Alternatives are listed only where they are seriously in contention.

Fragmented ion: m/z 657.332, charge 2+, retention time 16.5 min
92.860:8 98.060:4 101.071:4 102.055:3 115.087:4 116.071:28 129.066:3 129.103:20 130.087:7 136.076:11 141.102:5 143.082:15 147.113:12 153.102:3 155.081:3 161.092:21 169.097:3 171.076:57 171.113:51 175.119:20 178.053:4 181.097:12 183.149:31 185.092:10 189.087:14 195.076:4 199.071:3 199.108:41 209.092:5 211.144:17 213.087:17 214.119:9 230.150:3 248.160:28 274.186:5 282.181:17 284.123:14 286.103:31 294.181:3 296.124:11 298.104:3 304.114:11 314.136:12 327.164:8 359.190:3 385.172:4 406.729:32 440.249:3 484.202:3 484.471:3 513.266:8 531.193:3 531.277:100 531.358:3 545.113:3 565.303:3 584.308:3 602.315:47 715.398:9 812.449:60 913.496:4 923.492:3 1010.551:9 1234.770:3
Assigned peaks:
m/z 102.055: imm. E
m/z 129.103: y1-H2O
m/z 130.087: y1-NH3
m/z 141.102: int AP-CO
m/z 147.113: y1
m/z 155.081: int PG
m/z 161.092: a2
m/z 169.097: int AP
m/z 171.076: b2-H2O
m/z 171.113: int PT-CO
m/z 181.097: int PT-H2O
m/z 183.149: int PI-CO
m/z 185.092: int DP-CO
m/z 189.087: b2
m/z 199.108: int PT
m/z 211.144: int PI
m/z 213.087: int DP
m/z 230.150: y2-H2O
m/z 248.160: y2
m/z 282.181: int PIA
m/z 284.123: int PGE
m/z 286.103: b3-H2O
m/z 296.124: int TDP-H2O
m/z 304.114: b3
m/z 314.136: int TDP
m/z 359.190: y3-H2O
m/z 385.172: int PGET
m/z 406.729: y8(2+)
m/z 484.202: b5-H2O
m/z 513.266: y5-H2O
m/z 531.277: y5
m/z 584.308: y6-H2O
m/z 602.315: y6
m/z 715.398: y7
m/z 812.449: y8
m/z 913.496: y9
m/z 1010.551: y10
Best match: STDPTPIAPGETK
ID confidence: 99%
Calculated mass: 1312.6511 Da | Explained intensity: 82% | Cleavages seen: 9 of 12 | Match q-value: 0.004 | Observed mass: 1312.649 Da | Cleavage: one end was not made by the enzyme

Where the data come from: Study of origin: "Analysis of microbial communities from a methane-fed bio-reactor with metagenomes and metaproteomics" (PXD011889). Experimental condition: organism: bioreactor microbial community (Methylocystis, Pseudoxanthomonas, Meiothermus); treatment: methane with selenate as electron acceptor. The protease here was trypsin. Setup: Q Exactive Plus, HCD.